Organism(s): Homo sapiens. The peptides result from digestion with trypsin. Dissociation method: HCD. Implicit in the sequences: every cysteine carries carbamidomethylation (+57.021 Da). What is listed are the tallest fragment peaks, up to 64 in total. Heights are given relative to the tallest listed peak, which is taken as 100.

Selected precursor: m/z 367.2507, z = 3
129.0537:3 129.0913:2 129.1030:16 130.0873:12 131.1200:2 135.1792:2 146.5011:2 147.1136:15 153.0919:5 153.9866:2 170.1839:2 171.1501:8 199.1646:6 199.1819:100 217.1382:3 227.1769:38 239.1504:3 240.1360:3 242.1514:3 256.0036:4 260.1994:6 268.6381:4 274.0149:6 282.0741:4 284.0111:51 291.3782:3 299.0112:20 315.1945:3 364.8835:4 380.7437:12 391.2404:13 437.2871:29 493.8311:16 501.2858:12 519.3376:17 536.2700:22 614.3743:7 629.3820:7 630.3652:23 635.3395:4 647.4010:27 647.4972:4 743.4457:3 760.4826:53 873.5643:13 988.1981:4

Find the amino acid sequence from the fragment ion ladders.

Precursor: m/z 367.2507; charge: 3+; neutral mass: 1098.730 Da.

y fragments, read from the C-terminus, starting with one water and one proton (19.018):
y1 147.1136: +128.0958 = K
y2 260.1994: +113.0858 = L/I
y3 391.2404: +131.0410 = M
y4 519.3376: +128.0972 = K
y5 647.4010: +128.0634 = Q
y6 760.4826: +113.0816 = L/I
y7 873.5643: +113.0817 = L/I
The gap from the last y ion to the whole peptide (MH+) is 226.17, which corresponds to a mass that would fit L/I + L/I

So far the sequence reads <226.17>LLQKMLK, with masses in place of the unread parts. Read L as L or I.

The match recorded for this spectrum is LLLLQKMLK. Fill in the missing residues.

LL accounts for the 226.17 gap (calc. 226.168).
Whole peptide: calculated 1098.720 Da, measured 1098.730.

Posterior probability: 0.99
Peak labels: y1-H2O (129.10), y1-NH3 (130.09), y1 (147.11), a2 (199.18), b2 (227.18), internal LQ (242.15), y2 (260.20), y6^2 (380.74), y3 (391.24), y7^2 (437.29), y8^2 (493.83), y4 (519.34), y5-NH3 (630.37), y5 (647.40), y6-NH3 (743.45), y6 (760.48), y7 (873.56)